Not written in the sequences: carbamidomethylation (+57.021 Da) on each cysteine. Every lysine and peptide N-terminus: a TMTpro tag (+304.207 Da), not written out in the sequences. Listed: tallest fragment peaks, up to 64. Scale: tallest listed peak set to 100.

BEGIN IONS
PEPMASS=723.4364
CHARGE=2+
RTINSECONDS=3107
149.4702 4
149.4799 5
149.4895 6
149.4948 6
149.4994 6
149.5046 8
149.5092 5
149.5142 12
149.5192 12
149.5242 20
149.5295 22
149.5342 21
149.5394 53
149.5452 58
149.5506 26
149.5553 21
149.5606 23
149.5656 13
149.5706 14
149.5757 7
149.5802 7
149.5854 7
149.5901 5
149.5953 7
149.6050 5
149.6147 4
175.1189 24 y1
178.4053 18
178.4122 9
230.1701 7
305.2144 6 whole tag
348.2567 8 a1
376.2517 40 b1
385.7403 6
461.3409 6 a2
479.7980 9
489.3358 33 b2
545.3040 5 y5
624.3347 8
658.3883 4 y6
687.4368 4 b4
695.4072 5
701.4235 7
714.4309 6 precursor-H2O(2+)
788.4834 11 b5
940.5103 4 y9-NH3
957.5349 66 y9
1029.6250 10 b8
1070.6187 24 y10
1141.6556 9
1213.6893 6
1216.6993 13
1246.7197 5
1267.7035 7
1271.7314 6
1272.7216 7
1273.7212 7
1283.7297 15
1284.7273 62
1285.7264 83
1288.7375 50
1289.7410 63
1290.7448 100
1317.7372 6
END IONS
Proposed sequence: ALPTTLGALER
P(correct): 99%
Lower-ranked matches: -
Modified residues: only the fixed ones
Chemical formula: C58[13C]7H113N15[15N]2O19
Theoretical neutral mass: 1444.8574 Da
Precursor error: +0.6 ppm
Matched intensity: 22%
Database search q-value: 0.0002
From protein: Procollagen galactosyltransferase 1 (COLGALT1, Q8NBJ5)
Location: 66-76
Cleavage: one end was not made by the enzyme
Order not fixed by the main ion series: P3-T4, G7-A8, L9-E10

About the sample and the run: Species of origin: Homo sapiens. Sample details: strain: HCT116; material: cell lysate; extract: soluble fraction after 48-58 °C heat gradient; multiplexed treatments: water control, O-acetyl-ADP-ribose, ADP-ribose, nicotinamide, NAD, AMP (1 mM each). Proteins were subjected to digestion with trypsin. Measured on Orbitrap Fusion Lumos (HCD).